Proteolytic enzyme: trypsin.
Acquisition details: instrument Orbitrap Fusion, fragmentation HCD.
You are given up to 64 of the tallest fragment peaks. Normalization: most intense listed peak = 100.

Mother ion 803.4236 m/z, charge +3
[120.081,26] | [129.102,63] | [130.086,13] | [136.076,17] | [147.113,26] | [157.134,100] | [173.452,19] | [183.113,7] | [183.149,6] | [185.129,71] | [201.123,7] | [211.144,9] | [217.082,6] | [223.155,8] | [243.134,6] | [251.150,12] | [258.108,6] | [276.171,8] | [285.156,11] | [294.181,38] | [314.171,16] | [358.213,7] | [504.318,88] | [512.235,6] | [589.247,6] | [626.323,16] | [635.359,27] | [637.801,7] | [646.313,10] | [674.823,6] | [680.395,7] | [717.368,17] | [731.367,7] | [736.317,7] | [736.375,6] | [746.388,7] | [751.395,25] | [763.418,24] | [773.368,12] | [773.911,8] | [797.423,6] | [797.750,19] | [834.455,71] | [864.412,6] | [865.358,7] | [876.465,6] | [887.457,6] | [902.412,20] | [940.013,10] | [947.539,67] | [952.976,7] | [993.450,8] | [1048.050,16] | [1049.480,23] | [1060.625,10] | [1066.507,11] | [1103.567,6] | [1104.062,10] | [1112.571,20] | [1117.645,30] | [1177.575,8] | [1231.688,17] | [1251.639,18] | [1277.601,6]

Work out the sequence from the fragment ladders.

Precursor neutral mass is 2407.249 Da (m/z 803.4236, charge state 3+).

y series, read from the C-terminus, starting from water plus a proton (19.018):
y1 147.113: +128.095 = K
y2 294.181: +147.068 = F
y4 504.318: +210.137 = possibly L/I + P (order not shown)
y5 635.359: +131.041 = M
y6 763.418: +128.059 = Q
y7 834.455: +71.037 = A
y8 947.539: +113.084 = L/I
y9 1060.625: +113.086 = L/I
y10 1117.645: +57.020 = G
y11 1231.688: +114.043 = N
Remaining mass between the last y ion and MH+: 1176.57 = a gap that this step does not resolve

b-ion ladder, read starting at the N-terminus, from a single proton (1.007):
b2 185.129: +184.122 = possibly A + L/I (order not shown)
b3 314.171: +129.042 = E
b? 773.368: +459.197 = a gap that this step does not resolve
b? 902.412: +129.044 = E
b? 1049.480: +147.068 = F
b? 1177.575: +128.095 = K

These steps get as far as [184.122]E[459.197]EFKNGLLAQM[210.137]FK, leaving the gaps open. L = Leu or Ile.

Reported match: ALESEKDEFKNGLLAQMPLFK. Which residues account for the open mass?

The gap of 184.122 is AL, calculated 184.121.
The gap of 459.197 is SEKD, calculated 459.197.
The gap of 210.137 is PL, calculated 210.137.
Peptide mass: 2407.246 Da (calculated).

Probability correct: 99%
Peaks accounted for:
| m/z | ion |
|---|---|
| 147.113 | y1 |
| 294.181 | y2 |
| 504.318 | y4 |
| 635.359 | y5 |
| 763.418 | y6 |
| 834.455 | y7 |
| 947.539 | y8 |
| 1060.625 | y9 |
| 1117.645 | y10 |
| 1231.688 | y11 |
| 680.395 | y12^2 |
| 940.013 | y16^2 |
| 1048.050 | y18^2 |
| 1112.571 | y19^2 |
| 185.129 | b2 |
| 314.171 | b3 |
| 773.368 | b7 |
| 902.412 | b8 |
| 1049.480 | b9 |
| 1177.575 | b10 |
| 646.313 | b11^2 |
| 674.823 | b12^2 |
| 731.367 | b13^2 |
| 887.457 | b16^2 |
| 952.976 | b17^2 |
| 129.102 | y1-H2O |
| 130.086 | y1-NH3 |
| 276.171 | y2-H2O |
| 746.388 | y6-NH3 |
| 1103.567 | y19-H2O^2 |
| 1104.062 | y19-NH3^2 |
| 512.235 | b5-H2O |
| 637.801 | b11-NH3^2 |
| 157.134 | a2 |
| 797.423 | p-H2O^3 |
| 797.750 | p-NH3^3 |
| 183.149 | int PL-CO |
| 211.144 | int PL |
| 217.082 | int ES |
| 243.134 | int LE |
| 285.156 | int NGL |
| 358.213 | int PLF |
| 120.081 | imm(F) |